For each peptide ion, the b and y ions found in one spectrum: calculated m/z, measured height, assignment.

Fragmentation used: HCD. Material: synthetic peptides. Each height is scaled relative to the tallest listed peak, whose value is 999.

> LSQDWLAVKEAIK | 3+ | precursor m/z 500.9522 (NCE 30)
Mz:147.113 | height:220 | ion:y1
Mz:201.123 | height:230 | ion:b2
Mz:260.197 | height:70 | ion:y2
Mz:294.689 | height:10 | ion:y5 2+
Mz:329.182 | height:20 | ion:b3
Mz:331.234 | height:80 | ion:y3
Mz:344.224 | height:20 | ion:y6 2+
Mz:379.742 | height:70 | ion:y7 2+
Mz:436.284 | height:70 | ion:y8 2+
Mz:444.209 | height:20 | ion:b4
Mz:460.277 | height:90 | ion:y4
Mz:529.324 | height:150 | ion:y9 2+
Mz:586.837 | height:280 | ion:y10 2+
Mz:588.372 | height:190 | ion:y5
Mz:630.288 | height:50 | ion:b5
Mz:650.867 | height:310 | ion:y11 2+
Mz:677.872 | height:10 | ion:b12 2+
Mz:687.440 | height:190 | ion:y6
Mz:694.383 | height:999 | ion:y12 2+
Mz:758.477 | height:450 | ion:y7
Mz:871.561 | height:220 | ion:y8
Mz:913.478 | height:20 | ion:b8
Mz:1057.641 | height:90 | ion:y9
Mz:1172.667 | height:100 | ion:y10
Mz:1241.652 | height:30 | ion:b11

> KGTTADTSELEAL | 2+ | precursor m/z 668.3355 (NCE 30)
Mz:132.102 | height:290 | ion:y1
Mz:203.139 | height:539 | ion:y2
Mz:332.182 | height:30 | ion:y3
Mz:388.219 | height:20 | ion:b4
Mz:446.206 | height:90 | ion:b9 2+
Mz:459.256 | height:50 | ion:b5
Mz:502.748 | height:130 | ion:b10 2+
Mz:567.270 | height:140 | ion:b11 2+
Mz:574.283 | height:70 | ion:b6
Mz:602.788 | height:40 | ion:b12 2+
Mz:675.331 | height:110 | ion:b7
Mz:762.363 | height:90 | ion:b8
Mz:891.405 | height:999 | ion:b9
Mz:1004.490 | height:539 | ion:b10
Mz:1133.532 | height:430 | ion:b11
Mz:1204.569 | height:130 | ion:b12

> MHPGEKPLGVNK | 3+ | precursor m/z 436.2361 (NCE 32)
Mz:147.113 | height:90 | ion:y1
Mz:261.156 | height:190 | ion:y2
Mz:269.107 | height:999 | ion:b2
Mz:314.195 | height:90 | ion:y6 2+
Mz:360.224 | height:20 | ion:y3
Mz:378.242 | height:20 | ion:y7 2+
Mz:417.246 | height:170 | ion:y4
Mz:471.274 | height:70 | ion:y9 2+
Mz:519.801 | height:629 | ion:y10 2+
Mz:530.330 | height:90 | ion:y5
Mz:552.224 | height:20 | ion:b5
Mz:588.330 | height:20 | ion:y11 2+
Mz:627.382 | height:420 | ion:y6
Mz:755.477 | height:70 | ion:y7
Mz:884.520 | height:30 | ion:y8
Mz:941.541 | height:130 | ion:y9

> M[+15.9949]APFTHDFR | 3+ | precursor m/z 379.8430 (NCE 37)
Mz:175.119 | height:240 | ion:y1
Mz:219.080 | height:20 | ion:b2
Mz:287.640 | height:170 | ion:y4 2+
Mz:322.187 | height:999 | ion:y2
Mz:338.164 | height:70 | ion:y5 2+
Mz:411.698 | height:20 | ion:y6 2+
Mz:437.214 | height:190 | ion:y3
Mz:574.273 | height:130 | ion:y4
Mz:675.321 | height:170 | ion:y5
Mz:822.389 | height:90 | ion:y6